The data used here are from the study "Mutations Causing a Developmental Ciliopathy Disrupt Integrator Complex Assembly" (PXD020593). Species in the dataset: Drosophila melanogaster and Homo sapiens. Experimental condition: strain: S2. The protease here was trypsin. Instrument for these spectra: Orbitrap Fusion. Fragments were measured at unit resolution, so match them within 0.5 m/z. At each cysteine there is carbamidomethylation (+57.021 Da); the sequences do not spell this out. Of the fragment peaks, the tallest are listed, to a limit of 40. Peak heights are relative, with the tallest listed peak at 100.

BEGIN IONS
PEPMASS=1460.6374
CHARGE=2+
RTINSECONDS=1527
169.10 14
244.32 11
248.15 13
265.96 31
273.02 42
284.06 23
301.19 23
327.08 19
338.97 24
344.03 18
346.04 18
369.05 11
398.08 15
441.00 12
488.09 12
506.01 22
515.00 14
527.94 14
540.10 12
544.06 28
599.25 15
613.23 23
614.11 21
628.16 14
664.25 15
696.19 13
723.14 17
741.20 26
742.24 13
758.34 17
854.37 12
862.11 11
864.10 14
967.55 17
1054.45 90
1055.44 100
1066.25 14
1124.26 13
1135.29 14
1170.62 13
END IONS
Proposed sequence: SNAAPVSMPSLDDDNEAAAAEAEASEETK (confidence 0.90)
Modifications: none
Chemical formula: C117H186N32O53S
Precursor error: +1.3 ppm
Intensity explained: 40%
Protein match: LD15904p (pzg, Q9VP57)
Location: 662-690
Taxon: Drosophila melanogaster
Order not fixed by the main ion series: S1-A3, S7-M8, P9-L11, D12-A18, A19-E23, A24-S25, T28-K29
Explained peaks: 248.15 [y(2)], 506.01 [y(4)], 664.25 [y(6)], 1135.29 [y(11)], 273.02 [b(3)], 344.03 [b(4)], 441.00 [b(5)], 540.10 [b(6)], 758.34 [b(8)], 1055.44 [b(11)], 327.08 [b(4)-NH3], 741.20 [b(8)-NH3], 599.25 [a(7)], 742.24 [b(8)-NH3 M+1]